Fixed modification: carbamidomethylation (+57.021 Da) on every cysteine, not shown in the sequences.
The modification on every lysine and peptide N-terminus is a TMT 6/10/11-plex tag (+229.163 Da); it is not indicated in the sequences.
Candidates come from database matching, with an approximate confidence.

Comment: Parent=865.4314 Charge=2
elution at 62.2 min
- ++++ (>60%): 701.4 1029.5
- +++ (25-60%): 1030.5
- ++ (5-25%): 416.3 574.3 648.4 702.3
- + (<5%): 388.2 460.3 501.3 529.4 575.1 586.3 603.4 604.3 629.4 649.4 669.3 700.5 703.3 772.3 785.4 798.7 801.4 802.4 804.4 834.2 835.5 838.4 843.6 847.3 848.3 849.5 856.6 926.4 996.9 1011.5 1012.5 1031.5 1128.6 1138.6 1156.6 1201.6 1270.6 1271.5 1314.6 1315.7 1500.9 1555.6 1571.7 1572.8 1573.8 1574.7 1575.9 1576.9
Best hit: GEIGDPQTENPSTR [99%]
Chemical formula: C68[13C]4H117N20[15N]O28
Calculated mass: 1728.8481 Da
Error: +0.1 ppm
Intensity explained: 82%
Cleavages seen: 6 of 13
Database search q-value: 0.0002
Precursor neutral mass: 1728.848 Da
Stretches of unproven order: G1-E2, P6-E9, P11-R14
Labelled peaks: 1029.5 is y(9) | 701.4 is b(5) | 1030.5 is y(9) isotope | 702.3 is b(5) isotope | 574.3 is y(5) | 416.3 is b(2) | 1156.6 is b(9) | 856.6 is p-H2O^2+ | 1201.6 is y(11) | 1314.6 is y(12) | 1270.6 is b(10) | 529.4 is b(3) | 460.3 is y(4) | 388.2 is a(2) | 1012.5 is y(9)-NH3 | 1315.7 is y(12) isotope | 586.3 is b(4) | 1271.5 is b(10) isotope | 1138.6 is b(9)-H2O | 575.1 is y(5) isotope

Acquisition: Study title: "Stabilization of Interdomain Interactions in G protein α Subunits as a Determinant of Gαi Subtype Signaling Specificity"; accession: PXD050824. Species of origin: Homo sapiens. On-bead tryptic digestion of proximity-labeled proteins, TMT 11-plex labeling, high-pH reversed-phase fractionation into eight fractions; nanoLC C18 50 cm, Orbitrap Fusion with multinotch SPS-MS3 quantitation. The proteins underwent trypsin digestion. These are CID spectra acquired on Orbitrap Fusion. Fragments were measured at unit resolution, so match them within 0.5 m/z.